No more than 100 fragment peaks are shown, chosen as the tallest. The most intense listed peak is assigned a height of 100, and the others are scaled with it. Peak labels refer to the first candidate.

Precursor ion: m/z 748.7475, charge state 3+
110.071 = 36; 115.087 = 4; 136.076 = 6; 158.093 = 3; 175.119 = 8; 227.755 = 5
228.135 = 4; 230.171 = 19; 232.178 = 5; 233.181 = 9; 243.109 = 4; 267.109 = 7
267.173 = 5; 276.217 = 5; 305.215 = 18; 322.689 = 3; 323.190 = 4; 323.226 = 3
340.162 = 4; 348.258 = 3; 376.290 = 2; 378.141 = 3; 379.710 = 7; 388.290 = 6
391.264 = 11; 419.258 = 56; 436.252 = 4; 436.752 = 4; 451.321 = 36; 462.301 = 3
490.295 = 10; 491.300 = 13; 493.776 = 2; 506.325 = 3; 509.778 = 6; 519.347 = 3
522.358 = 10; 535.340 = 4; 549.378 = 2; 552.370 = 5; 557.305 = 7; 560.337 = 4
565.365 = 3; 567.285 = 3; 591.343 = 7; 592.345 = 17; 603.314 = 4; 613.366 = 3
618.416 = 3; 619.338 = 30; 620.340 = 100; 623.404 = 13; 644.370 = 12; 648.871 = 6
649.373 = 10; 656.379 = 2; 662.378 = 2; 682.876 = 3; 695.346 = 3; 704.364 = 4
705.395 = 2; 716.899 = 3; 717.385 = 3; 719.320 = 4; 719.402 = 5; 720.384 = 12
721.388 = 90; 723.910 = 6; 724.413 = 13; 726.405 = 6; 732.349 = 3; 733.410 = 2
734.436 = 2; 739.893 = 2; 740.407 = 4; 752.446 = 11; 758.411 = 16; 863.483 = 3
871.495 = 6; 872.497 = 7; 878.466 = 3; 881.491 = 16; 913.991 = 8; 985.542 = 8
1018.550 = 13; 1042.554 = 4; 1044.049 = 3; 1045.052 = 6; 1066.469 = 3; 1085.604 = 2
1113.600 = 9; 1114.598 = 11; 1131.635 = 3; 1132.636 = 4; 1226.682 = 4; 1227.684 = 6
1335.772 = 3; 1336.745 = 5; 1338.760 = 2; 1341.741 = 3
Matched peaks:
y1 451.32
y2 522.36
y3 623.40
y4 752.45
y5 881.49
y6 1018.55
y6++ 509.78
y7 1131.64
b1 419.26
b3 644.37
b4 758.41
b5 871.50
b6 985.54
b7 1113.60
b8 1226.68
y4-H2O 734.44
y5-H2O 863.48
y7-NH3 1114.60
b4-H2O 740.41
a1 391.26
a7 1085.60
internal PQN 340.16
internal PQNLNQ 695.35
imm(H) 110.07
cleaved tag 305.22
b5 13C 872.50
b8 13C 1227.68
Proposed peptides:
1. (tmtpro)-NPQNLNQIHEETAK(tmtpro), 99%
Modified residues: a TMTpro tag on the N-terminus and a TMTpro tag on K14
Bonds covered: 12 of 13
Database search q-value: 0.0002
Observed mass: 2243.221 Da
Stretches of unproven order: P2-Q3

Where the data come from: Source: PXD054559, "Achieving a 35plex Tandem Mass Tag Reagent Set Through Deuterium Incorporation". The sample comes from Homo sapiens. Experimental condition: material: cells. Cleavage enzyme: trypsin. Fragmentation technique: HCD.